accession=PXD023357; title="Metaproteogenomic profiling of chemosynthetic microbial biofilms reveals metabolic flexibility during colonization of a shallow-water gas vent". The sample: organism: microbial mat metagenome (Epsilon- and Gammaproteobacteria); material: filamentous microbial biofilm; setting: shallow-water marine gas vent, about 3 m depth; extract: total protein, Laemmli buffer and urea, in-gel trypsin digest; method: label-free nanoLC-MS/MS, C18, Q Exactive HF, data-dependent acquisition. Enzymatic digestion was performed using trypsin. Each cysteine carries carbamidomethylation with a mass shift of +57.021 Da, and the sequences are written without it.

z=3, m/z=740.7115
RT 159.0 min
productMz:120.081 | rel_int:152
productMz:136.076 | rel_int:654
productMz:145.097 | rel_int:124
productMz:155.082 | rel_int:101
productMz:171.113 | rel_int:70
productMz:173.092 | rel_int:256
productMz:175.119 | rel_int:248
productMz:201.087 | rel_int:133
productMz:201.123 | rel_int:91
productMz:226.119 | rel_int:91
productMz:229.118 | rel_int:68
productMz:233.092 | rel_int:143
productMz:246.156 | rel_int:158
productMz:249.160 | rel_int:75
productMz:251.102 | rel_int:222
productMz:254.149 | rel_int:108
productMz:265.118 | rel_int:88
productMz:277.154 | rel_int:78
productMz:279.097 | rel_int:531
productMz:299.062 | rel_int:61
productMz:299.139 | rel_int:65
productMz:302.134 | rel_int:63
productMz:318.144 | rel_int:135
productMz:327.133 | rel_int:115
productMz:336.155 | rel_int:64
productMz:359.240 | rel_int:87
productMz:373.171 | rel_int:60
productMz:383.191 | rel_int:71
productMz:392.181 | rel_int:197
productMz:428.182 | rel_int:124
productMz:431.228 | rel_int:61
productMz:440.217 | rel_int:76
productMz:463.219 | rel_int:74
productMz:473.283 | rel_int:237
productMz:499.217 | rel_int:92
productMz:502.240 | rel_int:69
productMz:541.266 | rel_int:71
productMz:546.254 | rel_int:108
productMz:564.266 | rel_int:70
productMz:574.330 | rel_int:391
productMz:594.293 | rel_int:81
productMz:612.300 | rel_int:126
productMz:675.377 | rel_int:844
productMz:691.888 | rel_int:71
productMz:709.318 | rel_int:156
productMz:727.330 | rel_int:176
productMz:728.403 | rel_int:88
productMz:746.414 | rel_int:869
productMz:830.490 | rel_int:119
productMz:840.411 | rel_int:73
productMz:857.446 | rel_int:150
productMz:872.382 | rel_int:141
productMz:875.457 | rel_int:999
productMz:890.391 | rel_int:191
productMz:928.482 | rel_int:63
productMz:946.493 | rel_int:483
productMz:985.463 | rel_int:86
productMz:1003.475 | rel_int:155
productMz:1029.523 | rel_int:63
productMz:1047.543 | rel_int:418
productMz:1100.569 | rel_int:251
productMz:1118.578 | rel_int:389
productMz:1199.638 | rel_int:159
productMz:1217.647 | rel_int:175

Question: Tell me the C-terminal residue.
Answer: Arginine, symbol R.

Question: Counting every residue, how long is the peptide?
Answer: It contains 20 residues.

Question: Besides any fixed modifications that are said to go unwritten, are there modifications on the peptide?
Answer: None.

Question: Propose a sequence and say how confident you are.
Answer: YDIATYYIVATAEATTNLAR (prob. 99%)

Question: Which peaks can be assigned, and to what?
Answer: [(175.119, "y1 +R"), (246.156, "y2 +A"), (359.240, "y3 +L"), (473.283, "y4 +N"), (574.330, "y5 +T"), (675.377, "y6 +T"), (746.414, "y7 +A"), (875.457, "y8 +E"), (946.493, "y9 +A"), (1047.543, "y10 +T"), (1118.578, "y11 +A"), (1217.647, "y12 +V"), (279.097, "b2 +YD"), (392.181, "b3 +I"), (463.219, "b4 +A"), (564.266, "b5 +T"), (727.330, "b6 +Y"), (890.391, "b7 +Y"), (1003.475, "b8 +I"), (728.403, "y7-H2O"), (857.446, "y8-H2O"), (928.482, "y9-H2O"), (1029.523, "y10-H2O"), (1100.569, "y11-H2O"), (1199.638, "y12-H2O"), (546.254, "b5-H2O"), (709.318, "b6-H2O"), (872.382, "b7-H2O"), (985.463, "b8-H2O"), (251.102, "a2"), (145.097, "internal AT-CO"), (155.082, "internal AT-H2O"), (171.113, "internal VA"), (173.092, "internal AT"), (201.087, "internal AE"), (201.123, "internal DI-CO"), (229.118, "internal DI"), (249.160, "internal YI-CO"), (265.118, "internal TY"), (277.154, "internal YI"), (299.139, "internal YY-CO"), (302.134, "internal TAE"), (318.144, "internal ATY-H2O"), (327.133, "internal YY"), (336.155, "internal ATY"), (373.171, "internal ATAE"), (428.182, "internal TYY"), (440.217, "internal YYI"), (499.217, "internal ATYY"), (541.266, "internal TYYI"), (136.076, "imm. Y")]

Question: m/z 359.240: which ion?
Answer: The peak at m/z 359.240 is y3: the last 3 residues (LAR), charge 1+.

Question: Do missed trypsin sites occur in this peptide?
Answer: No missed sites.

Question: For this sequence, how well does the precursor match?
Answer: The mass error is +0.7 ppm, as the calculated m/z is 740.7109.

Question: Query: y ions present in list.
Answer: y1, y2, y3, y4, y5, y6, y7, y8, y9, y10, y11 and y12.